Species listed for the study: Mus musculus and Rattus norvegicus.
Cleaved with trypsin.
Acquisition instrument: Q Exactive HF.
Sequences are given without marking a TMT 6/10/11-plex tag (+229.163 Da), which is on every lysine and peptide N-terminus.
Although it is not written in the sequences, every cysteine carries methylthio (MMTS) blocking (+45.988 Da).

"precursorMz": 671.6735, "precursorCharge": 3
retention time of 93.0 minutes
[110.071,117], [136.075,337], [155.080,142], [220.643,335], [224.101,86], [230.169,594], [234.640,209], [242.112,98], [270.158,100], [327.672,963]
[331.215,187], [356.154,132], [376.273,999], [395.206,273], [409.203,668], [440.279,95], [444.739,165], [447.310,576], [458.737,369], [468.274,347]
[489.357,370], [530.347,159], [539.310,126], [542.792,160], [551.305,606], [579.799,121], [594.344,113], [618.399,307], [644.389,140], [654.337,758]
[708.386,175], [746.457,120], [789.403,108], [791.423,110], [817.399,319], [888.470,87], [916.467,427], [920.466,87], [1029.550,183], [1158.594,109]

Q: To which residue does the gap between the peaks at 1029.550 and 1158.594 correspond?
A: Taking the difference yields 129.044, in agreement with glutamate (E), residue mass 129.043.

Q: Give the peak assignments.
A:
376.273 → y1 +K
447.310 → y2 +A
594.344 → y3 +M[Oxidation]
708.386 → y4 +N
331.215 → b1 +T
468.274 → b2 +H
234.640 → b2++
539.310 → b3 +A
270.158 → b3++
654.337 → b4 +D
327.672 → b4++
817.399 → b5 +Y
409.203 → b5++
916.467 → b6 +V
458.737 → b6++
1029.550 → b7 +L
1158.594 → b8 +E
579.799 → b8++
530.347 → y3-CH4SO
644.389 → y4-CH4SO
791.423 → y5-CH4SO
920.466 → y6-CH4SO
440.279 → a2
789.403 → a5
888.470 → a6
110.071 → imm H
136.075 → imm Y
230.169 → tag ion

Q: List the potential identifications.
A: THADYVLEM[Oxidation]NM[Oxidation]AK, probability 0.99

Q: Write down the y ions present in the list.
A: y1, y2, y3 and y4.

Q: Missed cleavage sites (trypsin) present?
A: No missed cleavages.

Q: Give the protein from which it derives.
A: Thimet oligopeptidase (Thop1, Q8C1A5, Mus musculus), residues 274 to 286; the same sequence is also encoded elsewhere (other genes: 1).